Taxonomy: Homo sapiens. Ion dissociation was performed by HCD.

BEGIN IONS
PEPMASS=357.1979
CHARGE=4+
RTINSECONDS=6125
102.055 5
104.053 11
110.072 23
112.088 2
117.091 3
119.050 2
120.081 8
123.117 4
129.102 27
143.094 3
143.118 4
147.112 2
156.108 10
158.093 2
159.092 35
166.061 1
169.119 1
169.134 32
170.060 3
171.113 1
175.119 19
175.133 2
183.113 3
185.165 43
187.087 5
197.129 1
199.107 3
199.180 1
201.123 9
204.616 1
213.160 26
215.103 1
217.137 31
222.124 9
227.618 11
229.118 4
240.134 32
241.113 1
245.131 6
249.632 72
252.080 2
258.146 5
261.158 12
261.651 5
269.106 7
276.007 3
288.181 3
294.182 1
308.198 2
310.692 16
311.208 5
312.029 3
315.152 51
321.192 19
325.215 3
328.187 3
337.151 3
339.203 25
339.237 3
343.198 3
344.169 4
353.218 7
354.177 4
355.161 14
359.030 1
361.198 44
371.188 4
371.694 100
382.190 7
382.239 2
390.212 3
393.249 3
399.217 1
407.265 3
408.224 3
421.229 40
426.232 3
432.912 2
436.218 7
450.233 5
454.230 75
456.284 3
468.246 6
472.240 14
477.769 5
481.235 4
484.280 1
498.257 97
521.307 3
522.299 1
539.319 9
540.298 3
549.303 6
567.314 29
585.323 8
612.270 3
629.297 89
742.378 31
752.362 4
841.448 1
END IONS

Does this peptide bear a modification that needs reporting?
No modifications to list.

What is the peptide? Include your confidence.
EKVDLVLMHWR
ID confidence: 99%

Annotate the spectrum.
102.06,a1
104.05,Imm-M
110.07,Imm-H
112.09,Imm-R-NH3
158.09,y1-NH3
159.09,Imm-W
175.12,y1
185.17,int LV-CO
201.12,int DL-CO
213.16,int LV
215.10,int VD
217.14,int LM-CO
227.62,b4-H2O²⁺
229.12,int DL
240.13,b2-H2O
241.11,int MH-CO
245.13,int LM
249.63,y3²⁺
258.15,b2
269.11,int MH
315.15,y4²⁺
328.19,int VDL
339.20,b3-H2O
343.20,int KVD
344.17,y2-NH3
361.20,y2
371.69,y5²⁺
382.19,int LMH
390.21,y9³⁺
421.23,y6²⁺
432.91,y10³⁺
454.23,b4-H2O
456.28,int KVDL
472.24,b4
477.77,y7²⁺
481.24,y3-NH3
498.26,y3
567.31,b5-H2O
585.32,b5
612.27,y4-NH3
629.30,y4
742.38,y5
841.45,y6

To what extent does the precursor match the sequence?
That is an error of +1.9 ppm, since the calculated m/z is 357.1972.

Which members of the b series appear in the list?
b2, b4 and b5.

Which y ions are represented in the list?
y1, y2, y3, y4, y5, y6, y7, y9 and y10.

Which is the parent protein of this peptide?
DnaJ homolog subfamily C member 13 (DNAJC13, O75165), residues 717 to 727.